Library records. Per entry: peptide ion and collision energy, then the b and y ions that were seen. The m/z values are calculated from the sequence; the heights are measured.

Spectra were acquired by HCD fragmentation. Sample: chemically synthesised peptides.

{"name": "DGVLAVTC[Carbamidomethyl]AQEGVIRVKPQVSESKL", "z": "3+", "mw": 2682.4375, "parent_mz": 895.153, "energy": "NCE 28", "mz": [173.056,260.197,272.124,347.229,385.208,456.245,555.314,563.304,770.464,834.986,887.483,899.015,934.534,1014.549,1015.578,1065.073,1114.607,1150.126,1206.668], "I": [88,59,1000,59,294,441,118,88,59,29,323,118,147,323,206,1000,824,735,323], "label": ["b2+","y2+","b3+","y3+","b4+","b5+","b6+","y5+","y14++","y15++","y8+","y16++","y17++","y18++","y9+","y19++","y20++","y21++","y22++"]}

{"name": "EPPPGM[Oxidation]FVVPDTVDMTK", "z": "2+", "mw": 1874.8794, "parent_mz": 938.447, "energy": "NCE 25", "mz": [147.113,227.103,248.160,324.155,379.201,494.228,593.296,694.344,776.873,809.371,825.399,873.926,906.424,970.470,1005.492,1104.561,1251.629,1398.664,1455.686,1552.739,1649.791], "I": [20,20,40,20,20,40,10,40,20,10,1000,90,540,10,180,110,80,30,20,50,40], "label": ["y1+","b2+","y2+","b3+","y3+","y4+","y5+","y6+","y14++","y7+","y15++","y16++","y8+","b9+","y9+","y10+","y11+","y12+","y13+","y14+","y15+"]}

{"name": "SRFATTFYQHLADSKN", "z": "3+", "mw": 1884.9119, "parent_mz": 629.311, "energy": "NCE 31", "mz": [133.061,244.140,261.156,324.172,348.188,392.701,406.208,462.246,463.215,487.740,534.252,538.262,551.769,563.294,611.796,620.299,647.336,664.341,676.841,712.359,769.873,784.395,811.410,813.389,821.897,877.436,912.453,974.473,1075.517,1102.532,1239.591], "I": [778,37,93,19,426,204,56,37,56,56,278,37,19,111,93,833,278,278,407,278,1000,241,481,352,74,185,37,185,74,481,37], "label": ["y1+","b2+","y2+","y6++","y3+","y7++","b7++","b4+","y4+","b8++","y5+","y9++","b9++","b5+","y10++","b10++","y6+","b6+","b11++","b12++","b13++","y7+","b7+","b14++","y14++","b15++","y8+","b8+","y9+","b9+","b10+"]}

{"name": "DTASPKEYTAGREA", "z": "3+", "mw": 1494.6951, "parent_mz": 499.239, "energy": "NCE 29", "mz": [217.082,252.132,288.119,302.656,375.151,375.199,432.220,497.230,503.257,512.757,561.283,604.305,604.799,640.318,690.841,729.341,767.368,892.405,896.411,993.452,1024.506,1121.559], "I": [430,100,60,70,60,20,600,30,820,150,980,410,740,1000,30,210,190,140,220,40,50,30], "label": ["b2+","y5++","b3+","y6++","b4+","y3+","y4+","b9++","y5+","y9++","y10++","y6+","y11++","y12++","y13++","b7+","y7+","b8+","y8+","b9+","y9+","y10+"]}

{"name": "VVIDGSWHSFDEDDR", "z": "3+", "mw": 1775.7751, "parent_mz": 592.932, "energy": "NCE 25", "mz": [175.119,199.144,290.146,312.228,510.704,534.215,603.744,647.260,675.771,733.284,789.826,796.311,839.361,883.343,1020.402], "I": [20,180,50,10,20,10,20,10,160,290,1000,20,110,60,30], "label": ["y1+","b2+","y2+","b3+","y8++","y4+","y9++","y10++","y11++","y12++","y13++","y6+","y14++","y7+","y8+"]}

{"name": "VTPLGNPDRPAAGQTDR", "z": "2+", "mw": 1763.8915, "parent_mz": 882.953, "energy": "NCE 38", "mz": [175.119,201.123,290.146,486.254,576.274,592.294,647.311,677.827,718.348,782.895,815.401,950.505,1590.787], "I": [1000,129,32,968,65,129,129,65,65,355,613,97,161], "label": ["y1+","b2+","y2+","y9++","y5+","y11++","y6+","y13++","y7+","y15++","y8+","b9+","b16+"]}

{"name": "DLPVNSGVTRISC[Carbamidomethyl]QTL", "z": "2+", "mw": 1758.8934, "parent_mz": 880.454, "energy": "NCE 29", "mz": [132.102,229.118,233.150,326.171,361.208,425.239,521.239,539.282,608.271,626.314,683.336,721.355,764.383,766.398,782.404,814.907,877.456,978.504,1039.553,1077.572,1134.594,1152.637,1221.626,1239.669,1335.669,1399.700,1434.737,1527.758,1531.790], "I": [100,210,250,420,100,80,100,30,20,40,60,50,30,1000,30,40,160,470,160,150,520,160,510,130,970,70,210,50,180], "label": ["y1+","b2+","y2+","b3+","y3+","b4+","y4+","b5+","y5+","b6+","b7+","y6+","b14++","y14++","b8+","b15++","y7+","y8+","b10+","y9+","y10+","b11+","y11+","b12+","y12+","b13+","y13+","b14+","y14+"]}

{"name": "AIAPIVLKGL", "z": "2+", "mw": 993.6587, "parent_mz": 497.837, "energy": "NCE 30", "mz": [132.102,185.128,189.123,256.166,317.218,321.731,370.257,405.776,430.302,529.371,565.371,642.455,678.455,739.508,810.545], "I": [10,590,40,160,150,20,1000,230,130,230,120,150,30,360,190], "label": ["y1+","b2+","y2+","b3+","y3+","y6++","y7++","y8++","y4+","y5+","b6+","y6+","b7+","y7+","y8+"]}

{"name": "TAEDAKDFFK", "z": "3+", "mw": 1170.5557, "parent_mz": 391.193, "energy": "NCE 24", "mz": [147.113,173.092,294.181,302.135,342.689,378.208,417.162,435.721,441.250,500.243,535.761,556.277,684.372,755.409,870.436,878.389], "I": [110,240,30,20,30,450,70,150,70,560,1000,150,50,60,100,10], "label": ["y1+","b2+","y2+","b3+","y5++","y6++","b4+","y7++","y3+","y8++","y9++","y4+","y5+","y6+","y7+","b8+"]}

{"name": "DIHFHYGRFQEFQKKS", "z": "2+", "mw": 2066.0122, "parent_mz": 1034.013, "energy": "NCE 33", "mz": [234.145,362.240,366.177,490.298,513.246,637.367,650.305,651.312,715.834,766.409,777.894,789.368,813.368,851.428,853.397,870.389,894.468,917.445,919.958,976.500,981.492,1026.490,1254.659,1301.617,1417.722,1430.660,1554.781,1577.728], "I": [140,180,1000,40,300,70,160,60,140,30,30,120,80,100,270,20,20,390,150,110,470,30,70,40,70,70,60,20], "label": ["y2+","y3+","b3+","y4+","b4+","y5+","b5+","b10++","b11++","y6+","y12++","b12++","b6+","y13++","b13++","b7+","y7+","b14++","y14++","y15++","b15++","b8+","y10+","b10+","y11+","b11+","y12+","b12+"]}

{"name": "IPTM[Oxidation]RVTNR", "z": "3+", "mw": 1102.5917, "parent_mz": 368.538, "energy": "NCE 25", "mz": [175.119,396.711,447.235,495.761], "I": [10,20,210,1000], "label": ["y1+","y6++","y7++","y8++"]}

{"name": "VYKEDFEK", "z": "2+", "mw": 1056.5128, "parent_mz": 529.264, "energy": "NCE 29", "mz": [147.113,263.139,276.155,398.198,423.224,479.729,538.251,635.304,667.293,782.372,795.388,911.415,958.452], "I": [150,150,40,270,140,590,110,50,440,20,1000,30,390], "label": ["y1+","b2+","y2+","y6++","y3+","y7++","y4+","b5+","y5+","b6+","y6+","b7+","y7+"]}

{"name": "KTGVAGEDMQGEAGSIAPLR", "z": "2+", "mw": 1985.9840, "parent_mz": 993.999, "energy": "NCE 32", "mz": [175.119,385.256,386.240,456.293,457.277,643.341,656.409,713.430,758.368,784.468,889.408,913.510,929.952,970.532,1017.467,1098.590,1203.531,1229.631,1344.658,1473.700,1530.722,1531.706,1601.759,1602.743], "I": [364,727,273,455,273,273,91,273,455,545,91,182,182,1000,182,455,182,636,455,91,727,364,636,364], "label": ["y1+","y3+","b4+","y4+","b5+","b7+","y6+","y7+","b8+","y8+","b9+","y9+","y19++","y10+","b10+","y11+","b12+","y12+","y13+","y14+","y15+","b16+","y16+","b17+"]}